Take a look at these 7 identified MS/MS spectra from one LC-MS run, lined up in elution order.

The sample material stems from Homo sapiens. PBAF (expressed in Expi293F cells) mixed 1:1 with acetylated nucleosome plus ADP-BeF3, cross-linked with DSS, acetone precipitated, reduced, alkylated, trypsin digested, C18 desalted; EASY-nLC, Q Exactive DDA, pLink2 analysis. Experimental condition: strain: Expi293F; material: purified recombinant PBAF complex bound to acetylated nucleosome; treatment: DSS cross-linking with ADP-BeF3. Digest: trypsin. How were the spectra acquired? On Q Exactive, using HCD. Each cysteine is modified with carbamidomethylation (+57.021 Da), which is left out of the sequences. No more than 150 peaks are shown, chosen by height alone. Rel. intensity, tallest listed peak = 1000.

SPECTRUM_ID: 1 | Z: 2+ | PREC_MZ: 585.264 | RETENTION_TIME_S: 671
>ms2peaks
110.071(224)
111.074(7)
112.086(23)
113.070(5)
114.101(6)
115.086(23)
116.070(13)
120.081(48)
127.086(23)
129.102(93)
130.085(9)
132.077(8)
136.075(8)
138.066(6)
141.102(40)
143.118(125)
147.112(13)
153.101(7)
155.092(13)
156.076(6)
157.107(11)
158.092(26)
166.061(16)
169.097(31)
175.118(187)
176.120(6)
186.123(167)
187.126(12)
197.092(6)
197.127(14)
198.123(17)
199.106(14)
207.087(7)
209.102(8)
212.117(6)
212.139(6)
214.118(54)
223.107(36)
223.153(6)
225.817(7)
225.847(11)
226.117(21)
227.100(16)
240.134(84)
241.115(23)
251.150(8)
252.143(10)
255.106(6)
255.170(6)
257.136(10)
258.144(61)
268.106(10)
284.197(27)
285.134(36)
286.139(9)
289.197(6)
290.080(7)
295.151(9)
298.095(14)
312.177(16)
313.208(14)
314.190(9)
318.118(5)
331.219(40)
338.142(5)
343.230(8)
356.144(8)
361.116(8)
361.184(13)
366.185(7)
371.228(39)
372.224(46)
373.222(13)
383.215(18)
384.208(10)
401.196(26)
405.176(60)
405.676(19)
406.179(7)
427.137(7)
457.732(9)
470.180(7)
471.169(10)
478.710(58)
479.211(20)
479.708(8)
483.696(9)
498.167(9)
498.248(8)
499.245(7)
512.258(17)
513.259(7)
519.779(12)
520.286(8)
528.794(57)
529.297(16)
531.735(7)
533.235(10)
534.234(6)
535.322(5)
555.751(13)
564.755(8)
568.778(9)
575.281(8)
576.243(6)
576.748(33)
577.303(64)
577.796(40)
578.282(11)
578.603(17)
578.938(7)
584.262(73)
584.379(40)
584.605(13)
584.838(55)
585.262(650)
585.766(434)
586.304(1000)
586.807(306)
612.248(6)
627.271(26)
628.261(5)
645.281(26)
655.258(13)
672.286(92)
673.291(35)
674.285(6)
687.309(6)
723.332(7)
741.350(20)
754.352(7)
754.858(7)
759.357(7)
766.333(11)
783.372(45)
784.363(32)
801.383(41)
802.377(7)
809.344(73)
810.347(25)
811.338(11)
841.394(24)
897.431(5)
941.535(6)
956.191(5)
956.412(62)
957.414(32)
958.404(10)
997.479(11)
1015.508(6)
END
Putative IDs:
#1 NVFHCEAHR - 0.99
Calculated mass: 1168.5196 Da
Peak labels: Imm-H = 110.071, Imm-H M+1 = 111.074, Imm-R-NH3 = 112.086, Imm-F = 120.081, y1-H2O+ = 157.107, y1-NH3+ = 158.092, y1+ = 175.118, y1+ M+1 = 176.120, a2+ = 186.123, a2+ M+1 = 187.126, b2-NH3+ = 197.092, int AH = 209.102, b2+ = 214.118, b4-NH3++ = 241.115, int FH = 285.134, int FH M+1 = 286.139, int CE = 290.080, y2-NH3+ = 295.151, int HC = 298.095, y2+ = 312.177, int EAH = 338.142, int CEA = 361.116, b3+ = 361.184, y3-NH3+ = 366.185, y3+ = 383.215, y6++ = 405.176, y6++ M+1 = 405.676, y6++ M+2 = 406.179, int HCE = 427.137, y7++ = 478.710, y7++ M+1 = 479.211, y7++ M+2 = 479.708, b4+ = 498.248, y4+ = 512.258, y4+ M+1 = 513.259, parent-NH3++ = 576.748, parent++ = 585.262, parent++ M+1 = 585.766, y5-NH3+ = 655.258, y5+ = 672.286, y5+ M+1 = 673.291, y6+ = 809.344, y6+ M+1 = 810.347, y7+ = 956.412, y7+ M+1 = 957.414

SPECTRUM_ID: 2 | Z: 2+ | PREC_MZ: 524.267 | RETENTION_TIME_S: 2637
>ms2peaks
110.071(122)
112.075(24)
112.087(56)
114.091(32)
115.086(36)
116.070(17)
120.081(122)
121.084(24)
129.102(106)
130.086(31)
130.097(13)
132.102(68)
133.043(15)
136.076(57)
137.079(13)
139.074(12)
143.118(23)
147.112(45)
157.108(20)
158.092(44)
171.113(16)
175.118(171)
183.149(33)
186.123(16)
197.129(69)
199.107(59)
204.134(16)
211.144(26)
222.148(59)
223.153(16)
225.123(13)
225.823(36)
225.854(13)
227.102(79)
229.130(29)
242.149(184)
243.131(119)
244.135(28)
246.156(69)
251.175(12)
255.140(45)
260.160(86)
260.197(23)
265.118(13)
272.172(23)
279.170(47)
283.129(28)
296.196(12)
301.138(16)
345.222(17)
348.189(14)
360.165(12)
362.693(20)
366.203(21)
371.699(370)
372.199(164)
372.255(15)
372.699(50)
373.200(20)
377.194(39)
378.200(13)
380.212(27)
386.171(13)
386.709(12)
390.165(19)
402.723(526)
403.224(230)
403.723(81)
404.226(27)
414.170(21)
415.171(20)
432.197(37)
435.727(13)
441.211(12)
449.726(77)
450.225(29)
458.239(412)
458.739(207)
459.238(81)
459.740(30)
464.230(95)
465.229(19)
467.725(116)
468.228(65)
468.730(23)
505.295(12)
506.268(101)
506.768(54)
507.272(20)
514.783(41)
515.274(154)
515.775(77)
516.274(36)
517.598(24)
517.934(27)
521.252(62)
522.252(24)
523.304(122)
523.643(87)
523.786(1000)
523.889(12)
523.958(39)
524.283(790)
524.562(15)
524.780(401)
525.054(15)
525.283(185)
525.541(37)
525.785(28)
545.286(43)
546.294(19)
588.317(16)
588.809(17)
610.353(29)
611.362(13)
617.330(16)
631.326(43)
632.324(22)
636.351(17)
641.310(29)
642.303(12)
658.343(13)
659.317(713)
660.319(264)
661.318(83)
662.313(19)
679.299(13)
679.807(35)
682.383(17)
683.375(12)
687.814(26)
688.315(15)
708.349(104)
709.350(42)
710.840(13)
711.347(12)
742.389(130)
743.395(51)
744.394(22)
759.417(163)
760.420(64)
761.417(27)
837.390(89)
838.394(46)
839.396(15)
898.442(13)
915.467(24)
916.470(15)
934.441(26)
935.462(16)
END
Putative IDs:
#1 LPEYICPR - 0.90
Calculated mass: 1046.5219 Da
Peak labels: Imm-R-NH3 = 112.087, Imm-C(cam) = 133.043, Imm-Y = 136.076, Imm-Y M+1 = 137.079, y1-H2O+ = 157.108, y1-NH3+ = 158.092, y1+ = 175.118, a2+ = 183.149, b2+ = 211.144, y2+ = 272.172, y3+ = 432.197, y7++ = 467.725, y7++ M+1 = 468.228, y7++ M+2 = 468.730, y4+ = 545.286, y4+ M+1 = 546.294, y5+ = 708.349, y5+ M+1 = 709.350, y6+ = 837.390, y6+ M+1 = 838.394, y6+ M+2 = 839.396, y7+ = 934.441

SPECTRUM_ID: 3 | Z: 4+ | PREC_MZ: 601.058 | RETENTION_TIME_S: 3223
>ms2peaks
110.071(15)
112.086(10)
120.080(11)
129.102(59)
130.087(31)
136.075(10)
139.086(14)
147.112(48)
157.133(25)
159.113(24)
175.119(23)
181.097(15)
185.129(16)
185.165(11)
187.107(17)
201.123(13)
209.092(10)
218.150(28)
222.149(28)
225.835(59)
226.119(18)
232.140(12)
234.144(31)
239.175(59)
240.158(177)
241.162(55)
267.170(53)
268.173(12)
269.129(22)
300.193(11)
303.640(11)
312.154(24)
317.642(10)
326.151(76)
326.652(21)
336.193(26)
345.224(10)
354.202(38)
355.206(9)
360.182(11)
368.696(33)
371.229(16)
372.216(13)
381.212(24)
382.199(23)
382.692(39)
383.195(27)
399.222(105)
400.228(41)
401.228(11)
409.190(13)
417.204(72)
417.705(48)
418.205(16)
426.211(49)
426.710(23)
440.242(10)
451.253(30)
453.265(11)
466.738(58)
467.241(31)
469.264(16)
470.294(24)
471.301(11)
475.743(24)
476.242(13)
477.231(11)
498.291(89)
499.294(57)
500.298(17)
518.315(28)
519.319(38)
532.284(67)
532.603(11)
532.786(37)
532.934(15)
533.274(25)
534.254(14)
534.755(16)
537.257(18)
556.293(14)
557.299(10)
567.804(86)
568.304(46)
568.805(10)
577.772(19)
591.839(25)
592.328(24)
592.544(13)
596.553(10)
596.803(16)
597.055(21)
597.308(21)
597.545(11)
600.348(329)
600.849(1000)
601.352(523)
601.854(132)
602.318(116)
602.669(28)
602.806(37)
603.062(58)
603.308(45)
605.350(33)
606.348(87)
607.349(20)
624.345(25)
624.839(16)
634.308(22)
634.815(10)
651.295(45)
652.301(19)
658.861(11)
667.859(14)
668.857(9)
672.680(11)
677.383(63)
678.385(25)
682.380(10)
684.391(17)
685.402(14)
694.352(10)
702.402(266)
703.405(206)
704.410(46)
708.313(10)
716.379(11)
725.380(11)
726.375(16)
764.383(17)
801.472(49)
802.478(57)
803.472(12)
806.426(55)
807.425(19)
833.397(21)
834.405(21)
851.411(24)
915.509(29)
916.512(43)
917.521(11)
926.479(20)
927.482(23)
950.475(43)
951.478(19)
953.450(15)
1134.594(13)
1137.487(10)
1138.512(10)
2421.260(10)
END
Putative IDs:
#1 RHENNLSVLAISNM[+15.9949]EASSTLAK - 0.99
Calculated mass: 2400.2067 Da
Peak labels: Imm-H = 110.071, Imm-R-NH3 = 112.086, y1-H2O+ = 129.102, y1-NH3+ = 130.087, y1+ = 147.112, y2-NH3+ = 201.123, y2+ = 218.150, b4++ = 269.129, int LSV = 300.193, b5-NH3++ = 317.642, b5++ = 326.151, b5++ M+1 = 326.652, int SVLA = 371.229, b6++ = 382.692, b6++ M+1 = 383.195, b7-H2O++ = 417.204, b7-H2O++ M+1 = 417.705, b7-H2O++ M+2 = 418.205, b7++ = 426.211, b7++ M+1 = 426.710, b8-H2O++ = 466.738, b8-H2O++ M+1 = 467.241, b8++ = 475.743, b8++ M+1 = 476.242, y9++ = 477.231, y5+ = 519.319, b9++ = 532.284, b14+++ = 532.603, b9++ M+1 = 532.786, b14+++ M+1 = 532.934, y10++ = 534.254, y10++ M+1 = 534.755, b4+ = 537.257, b10++ = 567.804, b10++ M+1 = 568.304, b10++ M+2 = 568.805, y11++ = 577.772, parent-H2O++++ = 596.553, parent-NH3++++ = 596.803, parent-NH3++++ M+1 = 597.055, parent-NH3++++ M+2 = 597.308, y12-CH4SO++ = 602.318, y6+ = 606.348, y6+ M+1 = 607.349, b11++ = 624.345, y12++ = 634.308, y12++ M+1 = 634.815, b5+ = 651.295, b5+ M+1 = 652.301, b12-H2O++ = 658.861, b12++ = 667.859, y7+ = 677.383, y7+ M+1 = 678.385, b13-NH3++ = 716.379, y14++ = 726.375, b6+ = 764.383, y8+ = 806.426, y8+ M+1 = 807.425, b7-H2O+ = 833.397, b7-H2O+ M+1 = 834.405, b7+ = 851.411, b8+ = 950.475, b8+ M+1 = 951.478, y9+ = 953.450, b10+ = 1134.594

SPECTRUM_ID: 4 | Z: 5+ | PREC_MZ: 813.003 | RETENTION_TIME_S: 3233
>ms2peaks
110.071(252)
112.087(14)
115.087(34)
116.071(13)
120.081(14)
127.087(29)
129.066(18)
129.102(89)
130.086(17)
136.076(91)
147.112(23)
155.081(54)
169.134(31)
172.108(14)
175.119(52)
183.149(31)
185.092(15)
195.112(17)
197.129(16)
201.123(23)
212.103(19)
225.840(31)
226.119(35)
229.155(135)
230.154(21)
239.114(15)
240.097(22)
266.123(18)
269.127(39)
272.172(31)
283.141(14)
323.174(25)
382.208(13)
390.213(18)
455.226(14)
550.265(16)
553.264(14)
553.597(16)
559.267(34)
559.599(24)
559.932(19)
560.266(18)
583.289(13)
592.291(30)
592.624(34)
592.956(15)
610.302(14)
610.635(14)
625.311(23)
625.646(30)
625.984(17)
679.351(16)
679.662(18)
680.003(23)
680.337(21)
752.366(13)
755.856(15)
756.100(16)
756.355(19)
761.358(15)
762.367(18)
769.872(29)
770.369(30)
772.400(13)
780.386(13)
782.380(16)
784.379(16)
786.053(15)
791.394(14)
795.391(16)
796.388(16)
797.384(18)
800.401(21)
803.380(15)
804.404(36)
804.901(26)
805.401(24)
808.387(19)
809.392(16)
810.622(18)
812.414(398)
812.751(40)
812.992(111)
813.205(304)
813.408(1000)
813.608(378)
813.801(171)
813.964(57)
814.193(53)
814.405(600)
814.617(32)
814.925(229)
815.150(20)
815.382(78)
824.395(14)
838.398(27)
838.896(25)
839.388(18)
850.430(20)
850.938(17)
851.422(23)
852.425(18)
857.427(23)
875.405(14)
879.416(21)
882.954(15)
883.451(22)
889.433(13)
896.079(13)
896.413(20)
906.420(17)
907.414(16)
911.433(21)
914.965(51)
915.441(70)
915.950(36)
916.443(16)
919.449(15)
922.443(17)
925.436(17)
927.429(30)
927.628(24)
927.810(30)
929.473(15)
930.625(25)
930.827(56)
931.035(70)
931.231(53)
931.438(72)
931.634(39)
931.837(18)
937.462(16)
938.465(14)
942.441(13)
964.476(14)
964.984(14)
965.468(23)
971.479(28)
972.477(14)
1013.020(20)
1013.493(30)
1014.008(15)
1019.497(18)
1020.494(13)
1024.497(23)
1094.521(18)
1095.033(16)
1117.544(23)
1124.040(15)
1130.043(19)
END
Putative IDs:
#1 RHQGTVTEDKNNASHVVYPVPGNLEEEEWVRPVM[+15.9949]K - 0.85
Calculated mass: 4059.9861 Da
Peak labels: Imm-H = 110.071, Imm-R-NH3 = 112.087, y1-H2O+ = 129.102, y1-NH3+ = 130.086, Imm-Y = 136.076, y1+ = 147.112, int PGNL = 382.208, b8++ = 455.226, b15+++ = 559.267, b15+++ M+1 = 559.599, b15+++ M+2 = 559.932, b15+++ M+3 = 560.266, b16+++ = 592.291, b16+++ M+1 = 592.624, b16+++ M+2 = 592.956, y15+++ = 610.302, y15+++ M+1 = 610.635, b17+++ = 625.311, b17+++ M+1 = 625.646, b17+++ M+2 = 625.984, b6+ = 679.351, b18+++ = 679.662, b18+++ M+1 = 680.003, b18+++ M+2 = 680.337, b14-NH3++ = 761.358, b14++ = 769.872, b14++ M+1 = 770.369, b22+++ = 796.388, b15++ = 838.398, b15++ M+1 = 838.896, y14-H2O++ = 857.427, b16-NH3++ = 879.416, y15-NH3++ = 906.420, y15++ = 914.965, b17++ = 937.462, y16++ = 964.476, y16++ M+1 = 964.984, y17++ = 1013.020, b9+ = 1024.497, y18++ = 1094.521

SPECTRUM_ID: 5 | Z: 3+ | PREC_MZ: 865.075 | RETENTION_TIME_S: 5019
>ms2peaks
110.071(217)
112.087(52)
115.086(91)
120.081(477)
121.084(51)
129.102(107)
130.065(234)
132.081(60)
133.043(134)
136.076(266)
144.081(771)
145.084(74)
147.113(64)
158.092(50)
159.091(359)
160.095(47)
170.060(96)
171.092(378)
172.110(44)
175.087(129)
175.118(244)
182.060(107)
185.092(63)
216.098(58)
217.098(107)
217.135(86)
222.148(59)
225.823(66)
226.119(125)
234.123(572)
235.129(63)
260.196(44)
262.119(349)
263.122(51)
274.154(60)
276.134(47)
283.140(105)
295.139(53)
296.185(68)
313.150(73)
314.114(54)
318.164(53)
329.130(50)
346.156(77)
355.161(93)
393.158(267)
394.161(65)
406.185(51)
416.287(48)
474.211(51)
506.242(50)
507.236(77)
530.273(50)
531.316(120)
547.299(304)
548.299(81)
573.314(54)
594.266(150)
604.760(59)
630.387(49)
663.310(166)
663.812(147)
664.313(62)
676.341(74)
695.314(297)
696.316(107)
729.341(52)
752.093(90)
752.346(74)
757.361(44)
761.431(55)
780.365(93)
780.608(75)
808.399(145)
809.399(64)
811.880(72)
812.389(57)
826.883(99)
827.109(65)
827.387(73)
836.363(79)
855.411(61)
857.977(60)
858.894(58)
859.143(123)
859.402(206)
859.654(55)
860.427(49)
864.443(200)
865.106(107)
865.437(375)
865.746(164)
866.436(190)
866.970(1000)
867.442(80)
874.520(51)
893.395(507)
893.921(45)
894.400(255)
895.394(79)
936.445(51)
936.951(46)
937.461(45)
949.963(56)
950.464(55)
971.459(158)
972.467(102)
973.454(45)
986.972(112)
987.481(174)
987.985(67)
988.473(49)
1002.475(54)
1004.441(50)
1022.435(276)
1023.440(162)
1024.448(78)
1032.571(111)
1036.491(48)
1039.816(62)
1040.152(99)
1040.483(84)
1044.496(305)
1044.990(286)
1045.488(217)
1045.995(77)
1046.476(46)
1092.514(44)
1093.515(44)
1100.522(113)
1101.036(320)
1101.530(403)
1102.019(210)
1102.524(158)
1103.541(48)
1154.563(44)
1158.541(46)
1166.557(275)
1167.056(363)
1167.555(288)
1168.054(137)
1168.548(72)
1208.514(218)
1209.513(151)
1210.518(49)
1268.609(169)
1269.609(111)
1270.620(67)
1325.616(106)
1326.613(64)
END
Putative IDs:
#1 NFMIDTYRLNPQEYLTSTACR - 0.99
Calculated mass: 2592.2101 Da
Peak labels: Imm-R-NH3 = 112.087, Imm-F = 120.081, Imm-F M+1 = 121.084, Imm-C(cam) = 133.043, Imm-Y = 136.076, y1-NH3+ = 158.092, y1+ = 175.118, a2+ = 234.123, a2+ M+1 = 235.129, b2+ = 262.119, b2+ M+1 = 263.122, int PQE = 355.161, b3+ = 393.158, b3+ M+1 = 394.161, y3+ = 406.185, b4+ = 506.242, y4+ = 507.236, int YRLN = 547.299, int YRLN M+1 = 548.299, y5+ = 594.266, y11++ = 663.310, y11++ M+1 = 663.812, y11++ M+2 = 664.313, y6+ = 695.314, y6+ M+1 = 696.316, y7+ = 808.399, y7+ M+1 = 809.399, b13++ = 811.880, b13++ M+1 = 812.389, parent-NH3+++ = 859.402, y15++ = 936.445, y15++ M+1 = 936.951, b15++ = 949.963, b15++ M+1 = 950.464, y8+ = 971.459, y8+ M+1 = 972.467, y16++ = 986.972, y16++ M+1 = 987.481, y16++ M+2 = 987.985, y17++ = 1044.496, y17++ M+1 = 1044.990, y17++ M+2 = 1045.488, y17++ M+3 = 1045.995, y18-NH3++ = 1092.514, y18++ = 1101.036, y18++ M+1 = 1101.530, b9+ = 1154.563, y19++ = 1166.557, y19++ M+1 = 1167.056, y19++ M+2 = 1167.555, y19++ M+3 = 1168.054, b10+ = 1268.609, b10+ M+1 = 1269.609, b10+ M+2 = 1270.620, y11+ = 1325.616, y11+ M+1 = 1326.613

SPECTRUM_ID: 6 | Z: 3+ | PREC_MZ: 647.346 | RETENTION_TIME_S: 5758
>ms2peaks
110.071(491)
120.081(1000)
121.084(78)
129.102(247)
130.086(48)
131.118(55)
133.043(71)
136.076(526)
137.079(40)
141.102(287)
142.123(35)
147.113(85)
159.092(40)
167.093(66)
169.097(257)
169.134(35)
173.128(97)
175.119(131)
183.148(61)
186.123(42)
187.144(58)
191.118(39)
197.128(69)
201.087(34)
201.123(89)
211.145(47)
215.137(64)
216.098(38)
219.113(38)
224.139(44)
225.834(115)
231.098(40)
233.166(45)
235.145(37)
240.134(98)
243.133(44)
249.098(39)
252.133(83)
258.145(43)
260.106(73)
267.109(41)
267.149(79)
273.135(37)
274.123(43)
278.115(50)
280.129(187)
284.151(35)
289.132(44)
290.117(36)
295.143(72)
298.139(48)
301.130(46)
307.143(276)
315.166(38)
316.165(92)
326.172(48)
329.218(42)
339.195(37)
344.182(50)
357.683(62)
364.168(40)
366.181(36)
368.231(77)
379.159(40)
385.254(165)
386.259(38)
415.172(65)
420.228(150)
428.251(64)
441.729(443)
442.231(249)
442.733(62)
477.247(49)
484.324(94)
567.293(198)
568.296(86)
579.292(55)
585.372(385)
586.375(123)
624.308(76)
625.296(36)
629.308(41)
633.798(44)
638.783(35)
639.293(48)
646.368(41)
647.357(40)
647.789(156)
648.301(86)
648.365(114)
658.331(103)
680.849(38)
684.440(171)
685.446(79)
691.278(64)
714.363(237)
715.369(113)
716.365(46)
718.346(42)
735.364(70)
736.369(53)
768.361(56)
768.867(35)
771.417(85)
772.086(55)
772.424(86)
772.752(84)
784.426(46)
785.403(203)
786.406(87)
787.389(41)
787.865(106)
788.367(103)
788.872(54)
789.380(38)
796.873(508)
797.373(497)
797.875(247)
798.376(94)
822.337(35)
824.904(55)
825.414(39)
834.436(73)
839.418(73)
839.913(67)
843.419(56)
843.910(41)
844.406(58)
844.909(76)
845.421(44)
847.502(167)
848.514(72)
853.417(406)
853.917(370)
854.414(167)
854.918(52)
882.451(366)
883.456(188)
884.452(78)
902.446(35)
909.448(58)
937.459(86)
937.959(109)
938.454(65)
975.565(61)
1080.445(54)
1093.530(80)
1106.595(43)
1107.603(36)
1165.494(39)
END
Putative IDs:
#1 VTGVTNYVMQYVTVPLR - 0.99
Calculated mass: 1939.0237 Da
Peak labels: Imm-Y = 136.076, Imm-Y M+1 = 137.079, a2+ = 173.128, y1+ = 175.119, b2+ = 201.123, b3-H2O+ = 240.134, b3+ = 258.145, int VTN = 315.166, y3-NH3+ = 368.231, int TNY = 379.159, y3+ = 385.254, y3+ M+1 = 386.259, y4+ = 484.324, y5+ = 585.372, y5+ M+1 = 586.375, y6+ = 684.440, y6+ M+1 = 685.446, b7-NH3+ = 718.346, b7+ = 735.364, b7+ M+1 = 736.369, b8+ = 834.436, y7+ = 847.502, y8+ = 975.565, b10+ = 1093.530, y9+ = 1106.595, y9+ M+1 = 1107.603

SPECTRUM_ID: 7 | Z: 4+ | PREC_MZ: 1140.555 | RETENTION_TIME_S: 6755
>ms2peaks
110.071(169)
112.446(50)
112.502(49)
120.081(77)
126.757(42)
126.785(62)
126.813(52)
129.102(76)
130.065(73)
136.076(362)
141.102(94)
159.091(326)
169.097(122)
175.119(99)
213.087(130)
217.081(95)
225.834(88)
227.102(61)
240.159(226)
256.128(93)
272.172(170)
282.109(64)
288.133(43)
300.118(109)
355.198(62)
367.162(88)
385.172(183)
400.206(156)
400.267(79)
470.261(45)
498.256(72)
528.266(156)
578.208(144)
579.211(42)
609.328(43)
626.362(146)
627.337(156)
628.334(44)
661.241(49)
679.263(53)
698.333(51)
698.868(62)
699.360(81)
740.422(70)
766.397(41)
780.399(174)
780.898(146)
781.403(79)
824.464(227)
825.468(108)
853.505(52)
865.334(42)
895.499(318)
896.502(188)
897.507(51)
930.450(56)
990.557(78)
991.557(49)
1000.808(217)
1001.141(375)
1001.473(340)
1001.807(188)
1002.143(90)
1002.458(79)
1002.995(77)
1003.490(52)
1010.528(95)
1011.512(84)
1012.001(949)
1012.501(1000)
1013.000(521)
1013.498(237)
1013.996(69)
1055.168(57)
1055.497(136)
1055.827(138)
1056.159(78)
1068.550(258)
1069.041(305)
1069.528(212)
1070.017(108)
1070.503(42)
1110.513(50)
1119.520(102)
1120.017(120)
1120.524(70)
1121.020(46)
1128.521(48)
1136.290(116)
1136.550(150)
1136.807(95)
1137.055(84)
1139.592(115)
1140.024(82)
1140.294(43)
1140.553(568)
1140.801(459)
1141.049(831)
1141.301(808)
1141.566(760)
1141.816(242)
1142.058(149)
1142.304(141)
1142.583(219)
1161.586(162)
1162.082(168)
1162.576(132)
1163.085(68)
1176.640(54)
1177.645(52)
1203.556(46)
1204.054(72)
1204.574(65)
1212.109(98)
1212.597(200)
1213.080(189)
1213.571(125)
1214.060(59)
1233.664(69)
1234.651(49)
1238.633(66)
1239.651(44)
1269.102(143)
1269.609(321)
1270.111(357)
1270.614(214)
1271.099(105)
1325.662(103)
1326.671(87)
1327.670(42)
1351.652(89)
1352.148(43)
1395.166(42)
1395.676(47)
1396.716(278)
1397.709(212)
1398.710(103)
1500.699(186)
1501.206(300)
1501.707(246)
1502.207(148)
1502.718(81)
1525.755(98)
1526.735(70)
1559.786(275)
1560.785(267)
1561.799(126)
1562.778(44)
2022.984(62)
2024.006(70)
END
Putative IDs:
#1 RDKQVLLHWGYYPDSYDTWIPASEIEASVEDAPTPEKPR - 0.99
Calculated mass: 4558.2081 Da
Peak labels: Imm-H = 110.071, Imm-Y = 136.076, int PA-CO = 141.102, Imm-W = 159.091, int PA = 169.097, y1+ = 175.119, int PD = 213.087, int DT = 217.081, int PE = 227.102, int PAS = 256.128, y2+ = 272.172, int PDS-H2O = 282.109, int TW = 288.133, int PDS = 300.118, y6-H2O++ = 355.198, int PASE = 385.172, y3+ = 400.267, int PASEI = 498.256, int PDSYD = 578.208, int PDSYD M+1 = 579.211, y5-NH3+ = 609.328, y5+ = 626.362, b11++ = 698.868, b12++ = 780.399, b12++ M+1 = 780.898, b12++ M+2 = 781.403, y7+ = 824.464, y7+ M+1 = 825.468, y8+ = 895.499, y8+ M+1 = 896.502, y8+ M+2 = 897.507, y27+++ = 1000.808, y27+++ M+1 = 1001.141, y27+++ M+2 = 1001.473, y27+++ M+3 = 1001.807, b16-NH3++ = 1002.995, b16-NH3++ M+1 = 1003.490, y9+ = 1010.528, b16++ = 1011.512, y19++ = 1012.001, y19++ M+1 = 1012.501, y19++ M+2 = 1013.000, y19++ M+3 = 1013.498, b26+++ = 1055.168, b26+++ M+1 = 1055.497, b26+++ M+2 = 1055.827, b26+++ M+3 = 1056.159, y20++ = 1068.550, b18-H2O++ = 1110.513, b18++ = 1119.520, b18++ M+1 = 1120.017, b18++ M+2 = 1120.524, b18++ M+3 = 1121.020, y30+++ = 1128.521, parent-NH3++++ = 1136.290, parent-NH3++++ M+1 = 1136.550, parent-NH3++++ M+2 = 1136.807, parent-NH3++++ M+3 = 1137.055, parent++++ = 1140.553, parent++++ M+1 = 1140.801, parent++++ M+2 = 1141.049, parent++++ M+3 = 1141.301, y21++ = 1161.586, y21++ M+1 = 1162.082, y21++ M+2 = 1162.576, y21++ M+3 = 1163.085, b9+ = 1176.640, b9+ M+1 = 1177.645, b19-H2O++ = 1203.556, b19-H2O++ M+1 = 1204.054, y22++ = 1212.109, b19++ = 1212.597, b10+ = 1233.664, y11+ = 1238.633, b20++ = 1269.102, y23++ = 1269.609, y23++ M+1 = 1270.111, y23++ M+2 = 1270.614, y12+ = 1325.662, y12+ M+1 = 1326.671, y12+ M+2 = 1327.670, y13+ = 1396.716, y13+ M+1 = 1397.709, y13+ M+2 = 1398.710, y27++ = 1500.699, y27++ M+1 = 1501.206, y27++ M+2 = 1501.707, y27++ M+3 = 1502.207, y14+ = 1525.755, b12+ = 1559.786, b12+ M+1 = 1560.785, b12+ M+2 = 1561.799, y19+ = 2022.984